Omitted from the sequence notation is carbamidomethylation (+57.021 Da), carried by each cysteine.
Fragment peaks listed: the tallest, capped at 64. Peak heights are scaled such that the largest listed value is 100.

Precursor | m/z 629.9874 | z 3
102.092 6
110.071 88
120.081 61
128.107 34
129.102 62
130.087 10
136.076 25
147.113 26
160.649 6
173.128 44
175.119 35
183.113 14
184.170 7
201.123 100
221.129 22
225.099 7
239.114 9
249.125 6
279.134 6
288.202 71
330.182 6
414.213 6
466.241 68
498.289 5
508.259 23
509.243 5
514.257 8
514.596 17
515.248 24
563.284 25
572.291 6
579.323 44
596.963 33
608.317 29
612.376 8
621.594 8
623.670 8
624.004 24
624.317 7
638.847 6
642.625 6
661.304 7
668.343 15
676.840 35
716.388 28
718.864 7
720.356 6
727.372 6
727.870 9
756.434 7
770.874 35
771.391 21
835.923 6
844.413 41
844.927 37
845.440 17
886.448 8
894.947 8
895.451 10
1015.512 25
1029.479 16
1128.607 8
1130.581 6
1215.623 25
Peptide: VTFSTHSLGNQHIYQR
P(correct): 99%
Elemental formula: C83H126N26O25
Precursor error: +0.9 ppm
Source protein: Tripartite motif-containing protein 42 (TRIM42, Q8IWZ5)
Position in protein: 520-535
Neutral mass: 1886.940 Da
Residues the ladder does not order: G9-Q11, Y14-Q15
Fragment assignments: b_2 at 201.123; imm. H at 110.071; y_3 at 466.241; imm. F at 120.081; y_4 at 579.323; a_2 at 173.128; y_14 2+ at 844.413; y_11 2+ at 676.840; y_13 2+ at 770.874; y_1 at 175.119; y_15 3+ at 596.963; y_10 2+ at 608.317; y_5 at 716.388; imm. Y at 136.076; y_10 at 1215.623; y_8 at 1015.512; y_14 3+ at 563.284; y_8 2+ at 508.259; int TF-CO at 221.129; y_11-NH3 2+ at 668.343; b_2-H2O at 183.113; y_15 2+ 13C at 895.451; y_12 2+ 13C at 727.870; int TH at 239.114; y_15 2+ at 894.947; y_13 3+ at 514.257; y_9 at 1128.607; int HS at 225.099; precursor-NH3 3+ at 624.317; y_12-NH3 2+ at 718.864; b_3-H2O at 330.182; y_6-NH3 2+ at 414.213; y_12 2+ at 727.372; int TF at 249.125

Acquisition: Derived from Homo sapiens. The sample: material: ejaculated spermatozoa. The sample was digested using trypsin. MS/MS fragmentation: HCD.